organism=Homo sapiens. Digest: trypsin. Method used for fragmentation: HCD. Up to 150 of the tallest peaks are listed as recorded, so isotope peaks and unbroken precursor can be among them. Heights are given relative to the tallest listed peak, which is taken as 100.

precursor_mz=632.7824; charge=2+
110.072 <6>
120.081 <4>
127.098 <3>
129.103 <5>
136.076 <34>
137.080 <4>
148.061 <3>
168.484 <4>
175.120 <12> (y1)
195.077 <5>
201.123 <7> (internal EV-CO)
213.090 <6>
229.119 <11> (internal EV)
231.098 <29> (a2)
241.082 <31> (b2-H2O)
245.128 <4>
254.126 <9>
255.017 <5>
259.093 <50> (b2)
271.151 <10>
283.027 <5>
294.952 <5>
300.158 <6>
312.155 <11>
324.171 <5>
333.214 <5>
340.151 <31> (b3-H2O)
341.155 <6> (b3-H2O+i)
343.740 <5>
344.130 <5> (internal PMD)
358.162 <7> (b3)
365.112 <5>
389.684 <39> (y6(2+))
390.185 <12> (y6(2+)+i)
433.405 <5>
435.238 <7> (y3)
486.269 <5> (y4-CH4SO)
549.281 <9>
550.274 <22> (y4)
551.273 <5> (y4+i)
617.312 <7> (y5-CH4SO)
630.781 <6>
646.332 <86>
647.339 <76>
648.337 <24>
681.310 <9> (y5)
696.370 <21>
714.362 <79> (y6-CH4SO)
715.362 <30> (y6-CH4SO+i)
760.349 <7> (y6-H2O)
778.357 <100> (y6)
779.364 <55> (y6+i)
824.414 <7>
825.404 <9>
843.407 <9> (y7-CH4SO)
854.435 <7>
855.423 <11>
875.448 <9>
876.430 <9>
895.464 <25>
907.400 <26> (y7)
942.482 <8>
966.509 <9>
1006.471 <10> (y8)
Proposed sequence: EEVEPMDIM[Oxidation]R, firm
Modifications: oxidation on M9
Molecular formula: C51H85N13O20S2
Calculated monoisotopic mass: 1263.5475 Da
Precursor error: +2.2 ppm
Matched intensity: 57%
Backbone bonds with an ion: 7 of 9
Taxon: Homo sapiens